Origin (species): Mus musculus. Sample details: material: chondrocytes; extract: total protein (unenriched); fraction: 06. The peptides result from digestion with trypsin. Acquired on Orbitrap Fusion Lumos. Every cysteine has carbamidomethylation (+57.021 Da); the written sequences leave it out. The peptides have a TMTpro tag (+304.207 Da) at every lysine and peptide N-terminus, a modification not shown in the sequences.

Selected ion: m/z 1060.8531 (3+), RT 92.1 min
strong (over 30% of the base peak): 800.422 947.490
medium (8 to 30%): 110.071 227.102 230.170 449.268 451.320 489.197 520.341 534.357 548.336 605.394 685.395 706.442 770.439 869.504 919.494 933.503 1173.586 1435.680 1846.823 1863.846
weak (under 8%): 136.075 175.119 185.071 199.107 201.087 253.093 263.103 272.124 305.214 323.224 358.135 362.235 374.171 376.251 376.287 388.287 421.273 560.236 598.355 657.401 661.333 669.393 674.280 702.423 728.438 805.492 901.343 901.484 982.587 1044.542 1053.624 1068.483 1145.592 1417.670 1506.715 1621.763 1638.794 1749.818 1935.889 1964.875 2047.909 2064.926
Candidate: GSVHDFPEFDANQDAEALYTAM[Oxidation]K 99%
Mods: oxidation on M22
Intensity explained: 87%
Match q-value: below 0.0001
Residues the ladder does not order: F9-D10, N12-D14, A15-L18
Assignments:
m/z 110.071: Imm-H
m/z 136.075: Imm-Y
m/z 199.107: PE-CO internal
m/z 201.087: AE internal
m/z 227.102: PE internal
m/z 253.093: HD internal
m/z 263.103: DF internal
m/z 272.124: AEA internal
m/z 305.214: tag ion
m/z 358.135: NQD internal
m/z 362.235: b1+
m/z 374.171: FPE internal
m/z 421.273: a2+
m/z 449.268: b2+
m/z 451.320: y1+
m/z 489.197: DFPE internal
m/z 520.341: a3+
m/z 534.357: y2-CH4SO+
m/z 548.336: b3+
m/z 560.236: PEFDA internal
m/z 598.355: y2+
m/z 605.394: y3-CH4SO+
m/z 657.401: a4+
m/z 669.393: y3+
m/z 674.280: PEFDAN internal
m/z 685.395: b4+
m/z 706.442: y4-CH4SO+
m/z 770.439: y4+
m/z 800.422: b5+
m/z 869.504: y5-CH4SO+
m/z 919.494: a6+
m/z 933.503: y5+
m/z 947.490: b6+
m/z 982.587: y6-CH4SO+
m/z 1044.542: b7+
m/z 1053.624: y7-CH4SO+
m/z 1145.592: a8+
m/z 1173.586: b8+
m/z 1417.670: b10-H2O+
m/z 1435.680: b10+
m/z 1506.715: b11+
m/z 1846.823: b14-NH3+
m/z 1863.846: b14+